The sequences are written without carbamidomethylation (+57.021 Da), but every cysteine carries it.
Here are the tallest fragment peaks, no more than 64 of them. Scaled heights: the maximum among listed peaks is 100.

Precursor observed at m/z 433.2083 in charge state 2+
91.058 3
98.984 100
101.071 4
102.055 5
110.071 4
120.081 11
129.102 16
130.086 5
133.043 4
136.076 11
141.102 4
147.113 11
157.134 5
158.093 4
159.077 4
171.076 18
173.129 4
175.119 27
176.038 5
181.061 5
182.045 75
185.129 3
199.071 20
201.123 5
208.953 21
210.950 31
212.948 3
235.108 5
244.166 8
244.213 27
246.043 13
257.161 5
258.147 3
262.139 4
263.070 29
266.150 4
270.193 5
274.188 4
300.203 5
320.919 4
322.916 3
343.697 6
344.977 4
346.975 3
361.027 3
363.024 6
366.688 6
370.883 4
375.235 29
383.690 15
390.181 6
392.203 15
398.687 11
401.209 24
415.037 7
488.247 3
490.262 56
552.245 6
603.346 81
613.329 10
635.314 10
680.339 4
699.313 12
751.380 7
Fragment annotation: y_1-NH3 at 158.093, y_1 at 175.119, b_2-CH4SO at 199.071, y_2-NH3 at 257.161, b_2 at 263.070, y_2 at 274.188, y_6-H2O^2 at 366.688, y_3 at 375.235, parent-CH4SO^2 at 401.209, y_4 at 490.262, y_5 at 603.346
Possible peptides: {"DM[Oxidation]IDTVR": "confident"}
Precursor mass error: +1.1 ppm
Intensity explained: 33%
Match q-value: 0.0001
From protein: Protein transport protein Sec24, putative (EHI_048310, A0A8U0WPL7)
Taxon: Entamoeba histolytica
Stretches of unproven order: D1-M2

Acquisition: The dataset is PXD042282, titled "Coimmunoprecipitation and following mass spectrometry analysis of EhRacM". Material from Entamoeba histolytica HM-1:IMSS was analysed. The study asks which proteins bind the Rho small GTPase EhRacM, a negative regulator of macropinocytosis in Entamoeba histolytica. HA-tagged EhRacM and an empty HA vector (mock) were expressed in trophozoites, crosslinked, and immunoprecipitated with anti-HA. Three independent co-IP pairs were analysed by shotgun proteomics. Conditions of this sample: strain: HM-1:IMSS; material: trophozoites; genotype: HA-EhRacM overexpression; treatment: DSP crosslinking; medium: BIS medium; extract: anti-HA co-immunoprecipitation eluate. Cleavage enzyme: trypsin. The instrument used was Orbitrap Fusion Lumos.